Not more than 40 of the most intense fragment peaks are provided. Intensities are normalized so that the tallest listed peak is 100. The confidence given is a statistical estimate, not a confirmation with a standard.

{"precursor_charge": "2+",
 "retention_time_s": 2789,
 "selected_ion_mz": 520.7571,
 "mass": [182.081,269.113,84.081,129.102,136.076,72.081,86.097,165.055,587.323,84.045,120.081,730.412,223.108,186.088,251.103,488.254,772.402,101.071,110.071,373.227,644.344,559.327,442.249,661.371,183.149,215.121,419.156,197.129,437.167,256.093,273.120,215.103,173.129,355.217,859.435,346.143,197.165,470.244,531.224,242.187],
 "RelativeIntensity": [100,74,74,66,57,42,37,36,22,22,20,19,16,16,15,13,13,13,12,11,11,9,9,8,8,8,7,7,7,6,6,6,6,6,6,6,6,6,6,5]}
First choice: KIMDVGQSY (prob. 99%)
Chemical formula: C45H73N11O15S; Error: -1.1 ppm; Explained intensity: 71%; Cleavages seen: 7 of 8; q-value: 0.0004; Protein: 6-phosphofructo-2-kinase/fructose-2,6-bisphosphatase 4 (PFKFB4, Q16877); Protein positions: 217-225; Organism: Homo sapiens
Ion assignments:
y1	182.081
y2	269.113
K-NH3 immonium	84.081
Y immonium	136.076
V immonium	72.081
L/I immonium	86.097
b5	587.323
Q-NH3 immonium	84.045
internal GQ	186.088
y2-H2O	251.103
b4	488.254
b7	772.402
Q immonium	101.071
b3	373.227
b6	644.344
a5	559.327
y4-NH3	437.167
internal GQS	273.120
internal DV	215.103
b3-H2O	355.217
b8	859.435
internal MDV	346.143
b4-H2O	470.244
b2	242.187

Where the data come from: Organisms in this study: Homo sapiens and Human immunodeficiency virus 1. Experimental condition: strain: CD4.221-C*12:02; material: B lymphoblastoid cells; treatment: HIV-1 NL4-3 PolV472A infection; genotype: virus Pol V472A mutant; time: 3 days post infection; extract: HLA class I peptides (W6/32 immunoprecipitation); fraction: even fraction pool. Undigested sample; no protease applied. What were the spectra measured on? Q Exactive HF.